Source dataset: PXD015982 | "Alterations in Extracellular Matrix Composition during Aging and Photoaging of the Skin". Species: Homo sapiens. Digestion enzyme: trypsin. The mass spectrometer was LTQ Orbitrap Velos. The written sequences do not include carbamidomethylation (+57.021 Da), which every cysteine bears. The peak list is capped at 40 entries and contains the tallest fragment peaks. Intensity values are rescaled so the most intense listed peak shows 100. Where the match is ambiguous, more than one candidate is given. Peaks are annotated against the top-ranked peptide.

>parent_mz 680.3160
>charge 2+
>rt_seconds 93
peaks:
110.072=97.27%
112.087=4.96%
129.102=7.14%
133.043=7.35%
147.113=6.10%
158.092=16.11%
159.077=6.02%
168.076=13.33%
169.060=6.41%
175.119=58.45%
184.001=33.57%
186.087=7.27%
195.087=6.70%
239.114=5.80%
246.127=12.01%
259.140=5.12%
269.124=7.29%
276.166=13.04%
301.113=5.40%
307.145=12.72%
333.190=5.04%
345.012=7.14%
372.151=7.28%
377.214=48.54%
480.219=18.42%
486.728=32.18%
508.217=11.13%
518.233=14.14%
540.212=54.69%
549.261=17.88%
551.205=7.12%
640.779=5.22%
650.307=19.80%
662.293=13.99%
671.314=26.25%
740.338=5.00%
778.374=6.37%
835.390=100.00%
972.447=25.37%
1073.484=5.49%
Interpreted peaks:
y1 +R 175.119
y2 +T 276.166
y3 +T 377.214
y5 +GD 549.261
y6 +T 650.307
y7 +Q 778.374
y8 +G 835.390
y9 +H 972.447
y9^2 486.728
b2 +QG 186.087
b2-H2O 168.076
b2-NH3 169.060
b3-H2O 269.124
b5-NH3 508.217
a2 158.092
a3 259.140
precursor-H2O^2 671.314
internal GT 159.077
internal HG 195.087
internal TH 239.114
imm. H 110.072
imm. R-NH3 112.087
Peptide call: QGTTHGQTGDTTR
Match confidence: firm
Other contenders: none
Formula: C52H86N20O23 | Precursor error: -0.0 ppm | Explained intensity: 70% | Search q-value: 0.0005 | Observed mass: 1358.617 Da | Residues the ladder does not order: Q1-G2, G9-D10